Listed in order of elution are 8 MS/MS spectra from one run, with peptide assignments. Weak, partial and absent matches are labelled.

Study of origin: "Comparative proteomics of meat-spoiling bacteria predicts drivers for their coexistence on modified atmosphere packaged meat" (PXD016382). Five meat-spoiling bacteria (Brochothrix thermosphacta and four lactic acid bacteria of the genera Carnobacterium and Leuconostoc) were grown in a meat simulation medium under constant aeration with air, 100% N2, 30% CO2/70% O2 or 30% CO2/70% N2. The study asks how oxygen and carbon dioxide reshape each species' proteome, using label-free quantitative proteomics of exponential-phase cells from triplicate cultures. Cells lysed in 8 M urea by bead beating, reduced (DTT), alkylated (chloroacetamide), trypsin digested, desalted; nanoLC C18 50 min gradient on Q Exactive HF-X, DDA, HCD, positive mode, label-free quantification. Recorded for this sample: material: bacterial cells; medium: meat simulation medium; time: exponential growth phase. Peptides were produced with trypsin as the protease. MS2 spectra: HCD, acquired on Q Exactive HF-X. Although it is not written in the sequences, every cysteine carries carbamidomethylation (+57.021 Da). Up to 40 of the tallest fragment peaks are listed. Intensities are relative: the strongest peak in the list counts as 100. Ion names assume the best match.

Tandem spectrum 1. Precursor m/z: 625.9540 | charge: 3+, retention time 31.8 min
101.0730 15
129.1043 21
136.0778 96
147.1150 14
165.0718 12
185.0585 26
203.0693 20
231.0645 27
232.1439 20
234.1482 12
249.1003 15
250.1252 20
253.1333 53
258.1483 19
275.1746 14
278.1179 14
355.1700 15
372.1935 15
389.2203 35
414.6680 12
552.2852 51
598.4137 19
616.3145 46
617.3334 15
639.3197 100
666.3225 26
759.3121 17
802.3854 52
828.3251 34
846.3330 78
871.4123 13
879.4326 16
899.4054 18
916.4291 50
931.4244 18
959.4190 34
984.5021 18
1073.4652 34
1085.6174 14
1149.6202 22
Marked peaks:
- 147.1150: y1 +K
- 275.1746: y2 +Q
- 389.2203: y3 +N
- 552.2852: y4 +Y
- 639.3197: y5 +S
- 802.3854: y6 +Y
- 916.4291: y7 +N
- 231.0645: b2 +DD
- 846.3330: b7
- 959.4190: b8 +I
- 1073.4652: b9 +N
- 129.1043: y1-H2O
- 258.1483: y2-NH3
- 372.1935: y3-NH3
- 899.4054: y7-NH3
- 871.4123: y14-H2O(2+)
- 828.3251: b7-H2O
- 414.6680: b7-H2O(2+)
- 203.0693: a2
- 931.4244: a8
- 278.1179: int. NY
- 101.0730: imm(Q)
- 136.0778: imm(Y)
Call: DDQDRESINYSYNQK at M+1
How sure: 99%
Alternative assignments: none
Modifications: none | Elemental formula: C77H115N23O32 | Monoisotopic mass: 1873.8078 Da | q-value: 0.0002

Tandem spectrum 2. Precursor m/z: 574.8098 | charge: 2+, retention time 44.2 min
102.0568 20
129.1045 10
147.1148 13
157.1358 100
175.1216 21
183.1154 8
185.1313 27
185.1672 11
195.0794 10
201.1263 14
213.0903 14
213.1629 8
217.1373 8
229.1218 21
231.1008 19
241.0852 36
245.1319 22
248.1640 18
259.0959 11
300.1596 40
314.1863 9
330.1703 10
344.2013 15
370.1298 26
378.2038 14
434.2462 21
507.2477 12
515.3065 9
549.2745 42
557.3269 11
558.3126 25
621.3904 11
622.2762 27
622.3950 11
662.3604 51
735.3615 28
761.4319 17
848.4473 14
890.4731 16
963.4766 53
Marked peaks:
- 147.1148: y1 +K
- 378.2038: y4 +SGS
- 507.2477: y5 +E
- 622.2762: y6 +D
- 735.3615: y7 +L
- 848.4473: y8 +L
- 963.4766: y9 +D
- 185.1313: b2 +AI
- 300.1596: b3 +D
- 129.1045: y1-H2O
- 157.1358: a2
- 102.0568: imm(E)
Call: AIDLLDESGSK at M+1
How sure: 90%
Alternative assignments: none
Modifications: none | Elemental formula: C48H82N12O20 | Monoisotopic mass: 1146.5768 Da | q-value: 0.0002

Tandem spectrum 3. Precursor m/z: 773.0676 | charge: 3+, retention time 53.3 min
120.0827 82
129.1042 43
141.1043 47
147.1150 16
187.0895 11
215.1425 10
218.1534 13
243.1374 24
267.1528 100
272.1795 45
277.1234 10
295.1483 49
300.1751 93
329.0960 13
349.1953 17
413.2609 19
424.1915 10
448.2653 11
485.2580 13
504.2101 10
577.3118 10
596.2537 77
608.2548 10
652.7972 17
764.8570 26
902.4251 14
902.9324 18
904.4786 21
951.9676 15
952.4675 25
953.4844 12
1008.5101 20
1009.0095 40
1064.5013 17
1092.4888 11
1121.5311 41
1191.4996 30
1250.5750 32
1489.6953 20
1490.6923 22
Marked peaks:
- 485.2580: y3 +FYR
- 1092.4888: y9
- 1489.6953: y13
- 902.4251: y16(2+) +GEK
- 951.9676: y17(2+) +V
- 1008.5101: y18(2+) +I
- 300.1751: b2 +IW
- 413.2609: b3 +I
- 272.1795: a2
- 120.0827: imm(F)
- 902.9324: y16(2+) 13C
- 952.4675: y17(2+) 13C
- 1009.0095: y18(2+) 13C
- 1490.6923: y13 13C
Call: IWIVGEKPTQASSNGFDFYR at M+2
How sure: 90%
Alternative assignments: none
Modifications: none | Elemental formula: C107H155N27O31 | Monoisotopic mass: 2314.1382 Da | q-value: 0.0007

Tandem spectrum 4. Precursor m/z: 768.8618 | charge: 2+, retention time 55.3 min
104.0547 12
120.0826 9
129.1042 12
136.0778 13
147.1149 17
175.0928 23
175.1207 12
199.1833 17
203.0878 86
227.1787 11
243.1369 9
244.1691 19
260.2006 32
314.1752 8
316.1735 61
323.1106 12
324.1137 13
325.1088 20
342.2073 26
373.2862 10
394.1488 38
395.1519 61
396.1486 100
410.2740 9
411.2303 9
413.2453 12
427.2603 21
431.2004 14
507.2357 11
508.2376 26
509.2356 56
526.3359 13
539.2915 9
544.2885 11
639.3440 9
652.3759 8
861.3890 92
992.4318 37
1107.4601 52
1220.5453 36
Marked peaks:
- 175.1207: y1 +R
- 861.3890: y7
- 431.2004: y7(2+)
- 992.4318: y8 +M
- 1107.4601: y9 +D
- 1220.5453: y10 +L
- 203.0878: b2 +MA
- 316.1735: b3 +I
- 544.2885: b5 +LD
- 175.0928: a2
- 199.1833: int. IL-CO
- 227.1787: int. IL
- 342.2073: int. ILD
- 413.2453: int. AILD
- 104.0547: imm(M)
Call: MAILDMPEEMAER at M+1
How sure: 99%
Alternative assignments: none
Modifications: none | Elemental formula: C63H106N16O22S3 | Monoisotopic mass: 1534.6830 Da | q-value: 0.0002

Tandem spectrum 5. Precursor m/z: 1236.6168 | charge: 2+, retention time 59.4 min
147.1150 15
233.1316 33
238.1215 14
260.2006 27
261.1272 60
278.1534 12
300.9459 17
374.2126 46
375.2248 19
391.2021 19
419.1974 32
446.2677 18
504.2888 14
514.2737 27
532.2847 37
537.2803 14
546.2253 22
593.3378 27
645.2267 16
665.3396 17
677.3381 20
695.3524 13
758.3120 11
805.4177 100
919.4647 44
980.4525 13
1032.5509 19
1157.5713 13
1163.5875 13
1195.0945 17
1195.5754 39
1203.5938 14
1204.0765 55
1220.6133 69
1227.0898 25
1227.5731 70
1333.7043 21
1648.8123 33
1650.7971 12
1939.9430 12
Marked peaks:
- 147.1150: y1 +K
- 260.2006: y2 +I
- 375.2248: y3 +D
- 446.2677: y4 +A
- 593.3378: y5 +F
- 805.4177: y7 +PD
- 919.4647: y8 +N
- 1032.5509: y9 +L
- 1163.5875: y10 +M
- 1220.6133: y11 +G
- 1333.7043: y12 +I
- 1648.8123: y15 +GEE
- 1939.9430: y17 +YQ
- 419.1974: b4
- 532.2847: b5 +I
- 695.3524: b6 +Y
- 1203.5938: y11-NH3
- 238.1215: b3-H2O
- 514.2737: b5-H2O
- 677.3381: b6-H2O
- 391.2021: a4
- 504.2888: a5
- 233.1316: int. PY-CO
- 261.1272: int. PY
- 374.2126: int. PYI
- 537.2803: int. PYIY
- 546.2253: int. PDFAD
- 665.3396: int. PYIYQ
Call: GTPYIYQGEEIGMLNPDFADIK at M+1
How sure: 99%
Alternative assignments: none
Modifications: none | Elemental formula: C112H167N25O36S | Monoisotopic mass: 2470.1726 Da | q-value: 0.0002

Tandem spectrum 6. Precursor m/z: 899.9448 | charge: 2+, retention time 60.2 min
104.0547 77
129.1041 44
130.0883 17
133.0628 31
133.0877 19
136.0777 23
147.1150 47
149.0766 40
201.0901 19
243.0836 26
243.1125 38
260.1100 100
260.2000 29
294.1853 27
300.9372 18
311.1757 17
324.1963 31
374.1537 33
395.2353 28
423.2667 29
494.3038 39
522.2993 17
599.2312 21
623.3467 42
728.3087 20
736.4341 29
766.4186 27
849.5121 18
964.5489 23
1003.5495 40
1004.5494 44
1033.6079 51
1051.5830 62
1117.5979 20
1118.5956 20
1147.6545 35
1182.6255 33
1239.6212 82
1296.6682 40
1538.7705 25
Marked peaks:
- 147.1150: y1 +K
- 260.2000: y2 +L
- 423.2667: y3 +Y
- 494.3038: y4 +A
- 623.3467: y5 +E
- 736.4341: y6 +I
- 849.5121: y7 +I
- 964.5489: y8 +D
- 1051.5830: y9 +S
- 1182.6255: y10 +M
- 1296.6682: y11 +N
- 1538.7705: y13 +NQ
- 260.1100: b2 +MQ
- 374.1537: b3 +N
- 129.1041: y1-H2O
- 130.0883: y1-NH3
- 243.0836: b2-NH3
- 599.2312: b5-NH3
- 201.0901: int. EA
- 243.1125: int. QN
- 104.0547: imm(M)
- 136.0777: imm(Y)
Call: MQNQNMSDIIEAYLK at M+1
How sure: 99%
Alternative assignments: none
Modifications: none | Elemental formula: C76H124N20O26S2 | Monoisotopic mass: 1796.8437 Da | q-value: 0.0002

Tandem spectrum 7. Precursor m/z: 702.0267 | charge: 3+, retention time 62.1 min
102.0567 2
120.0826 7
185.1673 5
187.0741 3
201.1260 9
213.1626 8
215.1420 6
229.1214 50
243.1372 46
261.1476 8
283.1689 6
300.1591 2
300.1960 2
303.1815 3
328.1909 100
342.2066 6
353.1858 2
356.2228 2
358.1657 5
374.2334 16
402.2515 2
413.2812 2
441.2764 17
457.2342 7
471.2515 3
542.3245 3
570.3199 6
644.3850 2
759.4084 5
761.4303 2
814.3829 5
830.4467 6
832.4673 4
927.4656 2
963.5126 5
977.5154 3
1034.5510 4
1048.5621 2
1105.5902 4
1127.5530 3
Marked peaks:
- 303.1815: y3 +GAR
- 402.2515: y4 +V
- 644.3850: y6 +EL
- 759.4084: y7 +D
- 830.4467: y8 +A
- 977.5154: y9 +F
- 1048.5621: y10 +A
- 814.3829: b7
- 927.4656: b8 +I
- 1127.5530: b10 +EA
- 102.0567: imm(E)
- 120.0826: imm(F)
Call: VHIEN(deam)GYIEAFADELVGAR
How sure: 80%
Alternative assignments: none

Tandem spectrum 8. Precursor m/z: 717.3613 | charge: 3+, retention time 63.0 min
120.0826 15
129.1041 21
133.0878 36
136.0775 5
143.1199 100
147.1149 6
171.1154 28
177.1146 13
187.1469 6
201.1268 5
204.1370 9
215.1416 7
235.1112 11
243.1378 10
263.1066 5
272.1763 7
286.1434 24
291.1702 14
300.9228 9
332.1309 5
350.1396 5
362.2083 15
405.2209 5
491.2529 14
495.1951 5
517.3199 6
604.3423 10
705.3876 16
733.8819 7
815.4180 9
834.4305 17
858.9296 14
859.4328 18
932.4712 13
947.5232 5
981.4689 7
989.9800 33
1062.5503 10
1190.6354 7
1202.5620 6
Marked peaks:
- 147.1149: y1 +K
- 204.1370: y2 +G
- 291.1702: y3 +S
- 362.2083: y4 +A
- 491.2529: y5 +E
- 604.3423: y6 +L
- 705.3876: y7 +T
- 834.4305: y8 +E
- 947.5232: y9 +I
- 1062.5503: y10 +D
- 1190.6354: y11 +K
- 733.8819: y13(2+) +FE
- 815.4180: y14(2+) +Y
- 858.9296: y15(2+) +S
- 932.4712: y16(2+) +F
- 989.9800: y17(2+) +D
- 171.1154: b2 +GI
- 286.1434: b3 +D
- 1202.5620: b10
- 129.1041: y1-H2O
- 981.4689: y17-NH3(2+)
- 143.1199: a2
- 187.1469: int. TL-CO
- 215.1416: int. TL
- 235.1112: int. FS
- 243.1378: int. IE
- 263.1066: int. DF
- 332.1309: int. DFS-H2O
- 350.1396: int. DFS
- 405.2209: int. FEK
- 120.0826: imm(F)
- 136.0775: imm(Y)
- 859.4328: y15(2+) 13C
Call: GIDFSYFEKDIETLEASGK at M+1
How sure: 99%
Alternative assignments: none
Modifications: none | Elemental formula: C97H145N21O34 | Monoisotopic mass: 2148.0263 Da | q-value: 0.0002